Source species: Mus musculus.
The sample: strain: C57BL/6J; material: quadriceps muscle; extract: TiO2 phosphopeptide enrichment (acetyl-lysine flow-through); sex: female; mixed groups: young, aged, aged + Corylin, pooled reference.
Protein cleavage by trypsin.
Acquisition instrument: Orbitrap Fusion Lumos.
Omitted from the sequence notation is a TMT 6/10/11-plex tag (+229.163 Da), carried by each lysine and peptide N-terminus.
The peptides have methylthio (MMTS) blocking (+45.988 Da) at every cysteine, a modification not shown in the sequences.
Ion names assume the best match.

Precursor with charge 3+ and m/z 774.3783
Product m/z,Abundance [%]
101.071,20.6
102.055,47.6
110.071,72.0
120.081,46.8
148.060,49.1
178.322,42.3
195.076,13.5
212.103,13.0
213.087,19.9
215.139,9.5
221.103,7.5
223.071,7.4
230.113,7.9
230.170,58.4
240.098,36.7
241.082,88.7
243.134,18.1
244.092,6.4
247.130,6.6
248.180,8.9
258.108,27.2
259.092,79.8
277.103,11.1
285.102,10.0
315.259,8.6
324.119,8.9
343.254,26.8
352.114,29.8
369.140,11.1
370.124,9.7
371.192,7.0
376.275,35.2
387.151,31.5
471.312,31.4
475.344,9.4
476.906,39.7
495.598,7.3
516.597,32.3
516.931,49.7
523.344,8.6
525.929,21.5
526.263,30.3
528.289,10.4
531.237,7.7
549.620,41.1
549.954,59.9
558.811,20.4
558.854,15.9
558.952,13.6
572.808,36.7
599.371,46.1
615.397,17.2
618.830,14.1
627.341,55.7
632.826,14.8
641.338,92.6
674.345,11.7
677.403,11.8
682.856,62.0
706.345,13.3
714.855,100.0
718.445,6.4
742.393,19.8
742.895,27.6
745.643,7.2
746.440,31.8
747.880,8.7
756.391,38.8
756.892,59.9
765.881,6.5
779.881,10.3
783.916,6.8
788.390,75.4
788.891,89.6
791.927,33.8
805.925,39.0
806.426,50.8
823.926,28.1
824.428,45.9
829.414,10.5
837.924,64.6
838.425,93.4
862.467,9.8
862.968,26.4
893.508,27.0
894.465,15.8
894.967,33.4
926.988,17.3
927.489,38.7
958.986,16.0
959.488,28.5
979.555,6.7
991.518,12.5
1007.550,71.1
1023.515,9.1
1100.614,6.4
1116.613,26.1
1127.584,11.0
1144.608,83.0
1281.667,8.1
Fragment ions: y1+ 148.060, y2+ 277.103, b1+ 343.254, b2+ 471.312, b3+ 599.371, b4+ 746.440, b5+ 893.508, b6+ 1007.550, b7+ 1144.608, b7++ 572.808, b8+ 1281.667, b8++ 641.338, b9++ 714.855, b10++ 788.390, b11++ 837.924, b12++ 894.465, b13++ 958.986, y2-H2O+ 259.092, y3-H2O+ 387.151, b7-NH3+ 1127.584, b8-NH3++ 632.826, b9-NH3++ 706.345, b10-NH3++ 779.881, b11-NH3++ 829.414, a1+ 315.259, a4+ 718.445, a6+ 979.555, a7+ 1116.613, int(LEQ) 371.192, int(HM(ox)FV) 531.237, imm. Q 101.071, imm. E 102.055, imm. H 110.071, imm. F 120.081, cleaved tag 230.170, b10++ iso1 788.891, b11++ iso1 838.425, b12++ iso1 894.967, b13++ iso1 959.488
Putative IDs:
1) LQQFFNHHM(ox)FVLEQEE	almost certain
Modified residues: oxidation on M9 | Monoisotopic mass: 2320.1149 Da | Error: -0.8 ppm | Explained intensity: 51% | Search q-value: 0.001 | Neutral mass: 2320.113 Da | Order not fixed by the main ion series: none